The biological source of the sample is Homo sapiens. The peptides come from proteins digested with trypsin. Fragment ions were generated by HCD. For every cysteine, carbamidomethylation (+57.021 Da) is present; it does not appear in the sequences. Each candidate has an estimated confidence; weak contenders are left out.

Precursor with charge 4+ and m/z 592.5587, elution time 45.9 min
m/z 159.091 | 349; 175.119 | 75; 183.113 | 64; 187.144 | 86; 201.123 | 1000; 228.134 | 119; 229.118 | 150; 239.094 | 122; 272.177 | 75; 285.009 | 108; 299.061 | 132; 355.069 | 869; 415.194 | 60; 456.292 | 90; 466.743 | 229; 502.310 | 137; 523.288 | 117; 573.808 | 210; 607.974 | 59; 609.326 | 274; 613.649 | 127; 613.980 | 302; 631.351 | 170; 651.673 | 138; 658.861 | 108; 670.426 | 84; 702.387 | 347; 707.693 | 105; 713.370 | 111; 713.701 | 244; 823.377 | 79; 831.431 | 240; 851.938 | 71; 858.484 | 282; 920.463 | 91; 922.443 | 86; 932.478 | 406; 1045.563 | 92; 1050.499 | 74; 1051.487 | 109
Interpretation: DLWIHEQQVATLTEAEAQKR picked at isotope +1
How sure: 90%
Molecular formula: C103H164N30O34; Monoisotopic mass: 2365.2026 Da; Share of listed intensity explained: 66%; Cleavages seen: 14 of 19; Protein match: Uncharacterized protein C8orf74 (C8orf74, Q6P047); Residues: 160-179; Species: Homo sapiens; Order not shown by the fragments: D1-L2, H5-Q7, A17-K19
Ion assignments: 159.091 -> Imm-W; 175.119 -> y1; 201.123 -> a2; 228.134 -> internal QV; 229.118 -> b2; 415.194 -> b3; 466.743 -> y8²⁺; 502.310 -> y4; 523.288 -> y9²⁺; 573.808 -> y10²⁺; 609.326 -> y11²⁺; 613.649 -> y16³⁺; 613.980 -> y16³⁺ M+1; 631.351 -> y5; 658.861 -> y12²⁺; 702.387 -> y6; 713.370 -> y18³⁺; 713.701 -> y18³⁺ M+1; 831.431 -> y7; 922.443 -> b7; 932.478 -> y8; 1045.563 -> y9; 1050.499 -> b8